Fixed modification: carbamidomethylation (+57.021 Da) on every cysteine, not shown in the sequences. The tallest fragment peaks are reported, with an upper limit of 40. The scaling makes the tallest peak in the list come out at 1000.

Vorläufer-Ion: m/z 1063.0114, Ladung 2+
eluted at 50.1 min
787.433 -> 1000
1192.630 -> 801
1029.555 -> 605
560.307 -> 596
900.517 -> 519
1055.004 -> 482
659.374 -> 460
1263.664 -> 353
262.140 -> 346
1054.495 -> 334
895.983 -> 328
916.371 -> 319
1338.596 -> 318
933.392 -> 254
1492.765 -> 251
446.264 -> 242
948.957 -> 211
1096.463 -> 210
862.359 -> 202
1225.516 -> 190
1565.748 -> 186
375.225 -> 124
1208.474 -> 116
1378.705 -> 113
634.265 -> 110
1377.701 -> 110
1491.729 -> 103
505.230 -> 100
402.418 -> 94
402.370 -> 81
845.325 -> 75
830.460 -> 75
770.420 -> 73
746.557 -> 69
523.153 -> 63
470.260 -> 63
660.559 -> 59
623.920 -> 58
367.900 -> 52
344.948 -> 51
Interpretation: LDFEENNAYEIQVNAIDK 0.99
Calculated monoisotopic mass: 2124.0011 Da | Error: +3.3 ppm | Share of listed intensity explained: 85% | Organism: Homo sapiens | Observed mass: 2124.008 Da | Order not shown by the fragments: L1-D2, F3-E4, D17-K18
Peak identities: 787.43: y7, 1192.63: y10, 1029.56: y9, 560.31: y5, 900.52: y8, 1055.00: p-NH3++ 13C, 659.37: y6, 1263.66: y11, 262.14: y2, 1054.50: p-NH3++, 916.37: b8-NH3, 1338.60: b11, 933.39: b8, 446.26: y4, 948.96: y16++, 1096.46: b9, 862.36: b7, 1225.52: b10, 375.23: y3, 1208.47: b10-NH3, 1378.71: y12 13C, 634.27: b5, 1377.70: y12, 1491.73: y13, 505.23: b4, 845.33: b7-NH3, 470.26: int. EIQV

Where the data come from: The biological material was derived from Homo sapiens. Which fragmentation method? HCD.